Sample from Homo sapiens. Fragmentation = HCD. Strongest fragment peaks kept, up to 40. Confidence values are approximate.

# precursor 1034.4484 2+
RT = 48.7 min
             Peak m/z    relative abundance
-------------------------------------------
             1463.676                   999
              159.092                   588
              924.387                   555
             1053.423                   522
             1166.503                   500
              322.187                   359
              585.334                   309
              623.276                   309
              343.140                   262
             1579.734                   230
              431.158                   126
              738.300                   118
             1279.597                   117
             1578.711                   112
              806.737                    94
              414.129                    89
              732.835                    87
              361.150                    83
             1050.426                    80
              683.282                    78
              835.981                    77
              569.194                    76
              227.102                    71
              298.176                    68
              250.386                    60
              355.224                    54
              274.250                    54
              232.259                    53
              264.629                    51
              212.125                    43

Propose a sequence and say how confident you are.
SSWEDPSLLEWDADDFR
How sure: 99%
Other possibilities: -

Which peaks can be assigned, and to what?
y2 +FR at 322.187 | y5 +ADD at 623.276 | y6 +D at 738.300 | y7 +W at 924.387 | y8 +E at 1053.423 | y9 +L at 1166.503 | y10 +L at 1279.597 | y12 +PS at 1463.676 | y13 +D at 1578.711 | b3 +SSW at 361.150 | b3-H2O at 343.140 | int PSL at 298.176 | int WED at 431.158 | W immonium at 159.092

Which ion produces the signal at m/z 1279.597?
m/z 1279.597 = y10; the last 10 residues (LLEWDADDFR), charge 1+.

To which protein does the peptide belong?
RNA-binding protein 42 (RBM42, Q9BTD8), residues 366 to 382.

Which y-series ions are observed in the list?
y2, y5, y6, y7, y8, y9, y10, y12 and y13.

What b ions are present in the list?
b3.